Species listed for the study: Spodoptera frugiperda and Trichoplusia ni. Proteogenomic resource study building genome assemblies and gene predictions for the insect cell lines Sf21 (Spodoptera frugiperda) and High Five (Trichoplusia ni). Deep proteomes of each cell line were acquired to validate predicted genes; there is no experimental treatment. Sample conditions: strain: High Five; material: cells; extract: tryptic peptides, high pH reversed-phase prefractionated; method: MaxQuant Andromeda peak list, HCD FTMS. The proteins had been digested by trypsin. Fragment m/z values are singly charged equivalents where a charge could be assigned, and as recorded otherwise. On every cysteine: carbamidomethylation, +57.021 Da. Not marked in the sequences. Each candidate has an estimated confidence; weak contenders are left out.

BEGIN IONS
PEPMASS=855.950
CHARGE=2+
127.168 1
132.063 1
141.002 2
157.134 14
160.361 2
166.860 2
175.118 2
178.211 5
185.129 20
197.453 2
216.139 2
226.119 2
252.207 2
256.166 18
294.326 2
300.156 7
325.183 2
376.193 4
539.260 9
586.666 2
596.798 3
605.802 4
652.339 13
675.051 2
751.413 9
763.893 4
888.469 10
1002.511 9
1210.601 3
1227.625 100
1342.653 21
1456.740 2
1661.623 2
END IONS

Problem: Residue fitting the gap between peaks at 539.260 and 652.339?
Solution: The gap equals 113.079 and corresponds to leucine or isoleucine (L/I), which has a residue mass of 113.084.

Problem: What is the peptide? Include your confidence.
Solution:
1) AIALDPQNHVLYSNR (99%)

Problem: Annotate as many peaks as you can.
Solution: 157.134 (a2+); 175.118 (y1+); 185.129 (b2+); 226.119 (int PQ); 256.166 (b3+); 300.156 (int ALD); 376.193 (y3+); 539.260 (y4+); 605.802 (y10-NH3++); 652.339 (y5+); 751.413 (y6+); 763.893 (y13++); 888.469 (y7+); 1002.511 (y8+); 1210.601 (y10-NH3+); 1227.625 (y10+); 1342.653 (y11+)